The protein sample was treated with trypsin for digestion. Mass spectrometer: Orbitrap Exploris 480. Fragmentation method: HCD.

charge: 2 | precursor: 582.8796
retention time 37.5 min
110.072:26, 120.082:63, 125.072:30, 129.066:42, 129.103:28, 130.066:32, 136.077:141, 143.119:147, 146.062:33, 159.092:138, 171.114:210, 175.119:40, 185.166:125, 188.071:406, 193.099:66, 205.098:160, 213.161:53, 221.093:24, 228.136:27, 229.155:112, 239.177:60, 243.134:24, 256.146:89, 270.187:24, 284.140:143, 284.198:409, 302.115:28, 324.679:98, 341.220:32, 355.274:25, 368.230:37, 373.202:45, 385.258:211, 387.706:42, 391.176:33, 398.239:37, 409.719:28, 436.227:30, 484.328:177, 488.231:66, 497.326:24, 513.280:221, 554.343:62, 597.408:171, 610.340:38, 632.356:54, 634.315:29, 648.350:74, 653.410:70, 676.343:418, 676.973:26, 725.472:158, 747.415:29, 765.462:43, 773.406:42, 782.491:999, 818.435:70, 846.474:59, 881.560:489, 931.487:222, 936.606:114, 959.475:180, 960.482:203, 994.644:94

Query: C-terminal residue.
Leucine or isoleucine, symbol L/I.

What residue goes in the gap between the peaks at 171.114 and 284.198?
Subtraction gives 113.084, which matches the residue mass of leucine or isoleucine (L/I) (113.084).

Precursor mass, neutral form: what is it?
Evaluating 2 × (m/z − 1.00728) gives 1163.745 Da.

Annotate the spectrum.
229.16 = y2+, 385.26 = y3+, 484.33 = y4+, 597.41 = y5+, 725.47 = y6+, 782.49 = y7+, 881.56 = y8+, 994.64 = y9+, 171.11 = b2+, 284.20 = b3+, 936.61 = b9+, 368.23 = y3-NH3+, 765.46 = y7-NH3+, 143.12 = a2+, 185.17 = internal-LV-CO, 213.16 = internal-LV, 341.22 = internal-QLV, 398.24 = internal-LVGQ, 497.33 = internal-QLVR

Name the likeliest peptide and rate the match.
- GLLVGQLVRPL (prob. 99%)

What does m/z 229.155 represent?
That's y2+ at m/z 229.155, in other words the last 2 residues (PL), charge 1+.

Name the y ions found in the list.
y2, y3, y4, y5, y6, y7, y8 and y9.

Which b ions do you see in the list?
b2, b3 and b9.

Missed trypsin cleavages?
Zero.